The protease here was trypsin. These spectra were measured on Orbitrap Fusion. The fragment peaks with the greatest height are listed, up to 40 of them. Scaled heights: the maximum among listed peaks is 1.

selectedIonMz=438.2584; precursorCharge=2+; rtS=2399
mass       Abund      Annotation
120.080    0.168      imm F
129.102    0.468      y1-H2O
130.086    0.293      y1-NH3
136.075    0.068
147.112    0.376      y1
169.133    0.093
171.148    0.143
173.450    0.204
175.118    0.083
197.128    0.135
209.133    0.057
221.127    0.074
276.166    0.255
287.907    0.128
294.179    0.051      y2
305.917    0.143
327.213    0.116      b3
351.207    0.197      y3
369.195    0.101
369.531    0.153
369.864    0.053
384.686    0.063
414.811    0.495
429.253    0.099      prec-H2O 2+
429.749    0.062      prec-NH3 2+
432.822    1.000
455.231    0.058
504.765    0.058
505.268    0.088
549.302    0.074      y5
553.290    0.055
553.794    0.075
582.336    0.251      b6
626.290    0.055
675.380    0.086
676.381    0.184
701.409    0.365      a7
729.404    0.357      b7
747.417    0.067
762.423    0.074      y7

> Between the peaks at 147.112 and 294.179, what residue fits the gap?
gap=147.067; residue=phenylalanine (F); residue mass=147.068

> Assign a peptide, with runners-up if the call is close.
LGRPTGFK
Match confidence: 0.99

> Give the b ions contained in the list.
b3, b6 and b7.

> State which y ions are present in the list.
y1, y2, y3, y5 and y7.

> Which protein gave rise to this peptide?
Formate--tetrahydrofolate ligase (fhs, C0D989, [Clostridium] asparagiforme), residues 500 to 507.